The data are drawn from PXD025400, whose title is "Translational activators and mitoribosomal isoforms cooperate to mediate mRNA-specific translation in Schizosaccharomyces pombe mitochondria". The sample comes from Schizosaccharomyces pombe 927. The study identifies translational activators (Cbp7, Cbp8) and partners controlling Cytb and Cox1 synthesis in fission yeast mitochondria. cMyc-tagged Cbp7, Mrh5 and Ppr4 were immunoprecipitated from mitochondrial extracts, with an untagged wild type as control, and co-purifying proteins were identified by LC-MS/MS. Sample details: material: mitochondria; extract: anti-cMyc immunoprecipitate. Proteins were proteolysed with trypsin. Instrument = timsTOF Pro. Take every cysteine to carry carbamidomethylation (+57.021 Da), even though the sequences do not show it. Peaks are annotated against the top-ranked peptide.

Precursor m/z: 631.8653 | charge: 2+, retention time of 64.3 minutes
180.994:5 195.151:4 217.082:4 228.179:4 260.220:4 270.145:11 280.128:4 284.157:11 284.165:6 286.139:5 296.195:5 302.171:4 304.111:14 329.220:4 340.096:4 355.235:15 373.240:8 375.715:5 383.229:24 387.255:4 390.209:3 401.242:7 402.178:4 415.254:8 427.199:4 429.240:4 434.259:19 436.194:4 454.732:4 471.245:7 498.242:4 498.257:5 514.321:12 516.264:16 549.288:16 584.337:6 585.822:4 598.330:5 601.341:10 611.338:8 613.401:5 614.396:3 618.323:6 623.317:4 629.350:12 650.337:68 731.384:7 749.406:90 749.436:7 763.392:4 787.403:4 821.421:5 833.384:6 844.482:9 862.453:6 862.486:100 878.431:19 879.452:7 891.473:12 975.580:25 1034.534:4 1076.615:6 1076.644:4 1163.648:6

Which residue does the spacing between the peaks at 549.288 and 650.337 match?
Taking the difference yields 101.049, in agreement with threonine (T), residue mass 101.048.

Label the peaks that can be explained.
- y8+, 862.486
- y7+, 749.406
- y6+, 650.337
- y9+, 975.580
- b4-H2O+, 383.229
- y4+, 434.259
- y5+, 549.288
- internal-TDS, 304.111
- b5+, 514.321
- b3-H2O+, 270.145
- y8-H2O+, 844.482
- internal-STLL, 415.254
- b4+, 401.242
- y7-H2O+, 731.384
- y11+, 1163.648
- y10+, 1076.615
- b6+, 613.401
- internal-TD, 217.082
- internal-STL, 302.171
- y3-H2O+, 329.220

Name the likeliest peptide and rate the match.
VSTLLVTDSISK
Confidence in the match: 0.99